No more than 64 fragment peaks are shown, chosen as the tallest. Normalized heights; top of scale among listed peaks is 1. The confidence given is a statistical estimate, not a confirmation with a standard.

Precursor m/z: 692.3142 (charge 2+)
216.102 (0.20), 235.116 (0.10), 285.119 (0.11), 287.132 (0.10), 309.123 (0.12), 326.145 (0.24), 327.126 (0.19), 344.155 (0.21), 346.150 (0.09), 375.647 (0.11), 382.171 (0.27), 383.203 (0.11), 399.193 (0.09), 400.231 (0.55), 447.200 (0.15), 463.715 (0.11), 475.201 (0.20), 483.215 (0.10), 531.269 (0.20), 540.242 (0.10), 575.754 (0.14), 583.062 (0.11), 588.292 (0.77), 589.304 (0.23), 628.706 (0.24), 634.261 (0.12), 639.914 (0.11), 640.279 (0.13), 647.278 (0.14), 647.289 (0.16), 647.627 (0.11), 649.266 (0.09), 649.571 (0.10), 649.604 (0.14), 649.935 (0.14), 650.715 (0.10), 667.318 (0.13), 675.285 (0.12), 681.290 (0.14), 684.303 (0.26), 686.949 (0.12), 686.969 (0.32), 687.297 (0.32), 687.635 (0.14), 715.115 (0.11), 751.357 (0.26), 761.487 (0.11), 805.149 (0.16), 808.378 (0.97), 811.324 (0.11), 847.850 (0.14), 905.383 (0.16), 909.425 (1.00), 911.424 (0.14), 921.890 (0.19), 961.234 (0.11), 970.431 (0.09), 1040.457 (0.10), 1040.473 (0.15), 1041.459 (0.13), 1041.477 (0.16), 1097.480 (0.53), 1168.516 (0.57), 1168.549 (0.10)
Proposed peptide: SQAGMTGYGMPRQ
Probability: 0.99
PTMs: none | Molecular formula: C56H90N18O19S2 | Precursor mass error: +4.9 ppm | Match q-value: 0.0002 | Neutral mass: 1382.614 Da | Order not shown by the fragments: S1-Q2, P11-Q13
Labelled peaks:
mz,ion
216.102,b2+
287.132,b3+
326.145,b4-H2O+
327.126,b4-NH3+
344.155,b4+
383.203,y3-NH3+
400.231,y3+
447.200,a5+
475.201,b5+
531.269,y4+
540.242,y10-H2O++
575.754,y11-H2O++
588.292,y5+
640.279,y12-NH3++
751.357,y6+
808.378,y7+
909.425,y8+
1040.457,y9+
1041.459,y9+ M+1
1097.480,y10+
1168.516,y11+

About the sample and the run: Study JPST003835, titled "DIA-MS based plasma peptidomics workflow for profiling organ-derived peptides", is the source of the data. Source species: Mus musculus. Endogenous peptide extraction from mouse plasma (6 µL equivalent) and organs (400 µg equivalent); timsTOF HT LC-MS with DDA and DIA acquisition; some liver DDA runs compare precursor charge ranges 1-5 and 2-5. Sample conditions: material: kidney; extract: endogenous peptide extract. Sample preparation did not include digestion with a protease. Acquired on timsTOF HT.